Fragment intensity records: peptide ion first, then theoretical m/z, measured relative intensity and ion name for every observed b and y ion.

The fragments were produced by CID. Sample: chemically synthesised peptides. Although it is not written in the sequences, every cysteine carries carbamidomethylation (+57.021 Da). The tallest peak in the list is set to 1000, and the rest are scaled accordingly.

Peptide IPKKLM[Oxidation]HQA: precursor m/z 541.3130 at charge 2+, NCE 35
• 211.1441: 24 <b_2>
• 218.1135: 37 <y_2>
• 339.2391: 85 <b_3>
• 355.1725: 146 <y_3>
• 432.7598: 24 <b_7++>
• 436.2446: 219 <y_7++>
• 467.3340: 122 <b_4>
• 484.7709: 1000 <y_8++>
• 496.7891: 817 <b_8++>
• 502.2079: 12 <y_4>
• 615.2919: 134 <y_5>
• 727.4535: 49 <b_6>
• 743.3868: 146 <y_6>
• 864.5124: 37 <b_7>
• 871.4818: 122 <y_7>
• 968.5346: 24 <y_8>

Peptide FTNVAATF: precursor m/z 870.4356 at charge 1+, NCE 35
• 363.1663: 50 <b_3>
• 462.2347: 170 <b_4>
• 508.2766: 40 <y_5>
• 533.2719: 310 <b_5>
• 604.3090: 720 <b_6>
• 622.3195: 40 <y_6>
• 705.3566: 1000 <b_7>
• 723.3672: 20 <y_7>

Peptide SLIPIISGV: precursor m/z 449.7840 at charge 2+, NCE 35
• 175.1077: 40 <y_2>
• 201.1234: 130 <b_2>
• 262.1397: 580 <y_3>
• 314.2074: 500 <b_3>
• 375.2238: 390 <y_4>
• 411.2602: 80 <b_4>
• 488.3079: 50 <y_5>
• 524.3442: 340 <b_5>
• 585.3607: 850 <y_6>
• 637.4283: 1000 <b_6>
• 698.4447: 30 <y_7>
• 724.4603: 90 <b_7>
• 781.4818: 110 <b_8>

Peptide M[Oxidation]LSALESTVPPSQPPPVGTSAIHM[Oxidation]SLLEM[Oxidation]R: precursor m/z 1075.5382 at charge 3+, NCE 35
• 788.8947: 20 <y_14++>
• 934.4739: 110 <y_17++>
• 948.4706: 80 <b_9>
• 1042.0192: 10 <y_19++>
• 1139.0719: 1000 <y_21++>
• 1188.6062: 50 <y_22++>
• 1239.1300: 20 <y_23++>
• 1282.6460: 40 <y_24++>
• 1347.1672: 10 <y_25++>
• 1357.6667: 20 <b_13>